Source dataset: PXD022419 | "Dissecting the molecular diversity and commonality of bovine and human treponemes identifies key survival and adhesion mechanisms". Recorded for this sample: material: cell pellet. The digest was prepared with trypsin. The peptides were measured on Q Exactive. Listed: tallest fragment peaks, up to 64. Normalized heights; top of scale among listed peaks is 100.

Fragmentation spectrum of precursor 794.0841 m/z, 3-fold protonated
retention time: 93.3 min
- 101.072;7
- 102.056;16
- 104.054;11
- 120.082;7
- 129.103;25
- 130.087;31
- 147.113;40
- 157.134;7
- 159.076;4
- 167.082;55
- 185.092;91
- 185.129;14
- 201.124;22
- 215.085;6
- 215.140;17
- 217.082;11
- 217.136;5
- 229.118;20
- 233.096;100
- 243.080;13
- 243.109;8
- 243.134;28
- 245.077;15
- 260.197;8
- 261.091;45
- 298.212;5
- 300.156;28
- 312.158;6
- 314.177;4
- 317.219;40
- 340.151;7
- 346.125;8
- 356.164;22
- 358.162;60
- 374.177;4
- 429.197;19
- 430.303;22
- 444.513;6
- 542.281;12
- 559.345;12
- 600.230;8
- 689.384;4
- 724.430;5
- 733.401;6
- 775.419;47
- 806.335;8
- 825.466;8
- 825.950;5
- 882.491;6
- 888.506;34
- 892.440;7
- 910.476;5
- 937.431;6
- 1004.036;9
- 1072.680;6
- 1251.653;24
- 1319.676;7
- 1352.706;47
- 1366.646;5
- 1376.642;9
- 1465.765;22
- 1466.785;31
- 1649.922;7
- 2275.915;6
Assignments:
y1: 147.113
y2: 260.197
y3: 317.219
y4: 430.303
y5: 559.345
y8: 910.476
y12: 1251.653
y13: 1352.706
y14++: 733.401
y16: 1649.922
y16++: 825.466
y19++: 1004.036
b2: 261.091
b3: 374.177
y1-H2O: 129.103
y1-NH3: 130.087
b2-H2O: 243.080
b3-H2O: 356.164
b5-H2O: 600.230
a1: 102.056
a2: 233.096
int(IA-CO): 157.134
int(TG): 159.076
int(IA): 185.129
int(IS): 201.124
int(LT): 215.140
int(ED-CO): 217.082
int(DI): 229.118
int(GGQ): 243.109
int(LE): 243.134
int(ED): 245.077
int(IAI): 298.212
int(DIA): 300.156
int(LED-H2O): 340.151
int(LED): 358.162
int(EDIA): 429.197
immonium Q: 101.072
immonium M: 104.054
Possible sequences: {"EMLEDIAILTGGQVISEELGLK with a sodium ion in place of a proton (+21.982 Da) (unlocalised)": "90%"}
Protein: Chaperonin GroEL (groEL, A0AA87TFM2) | Location: 286-307 | Neutral mass: 2379.230 Da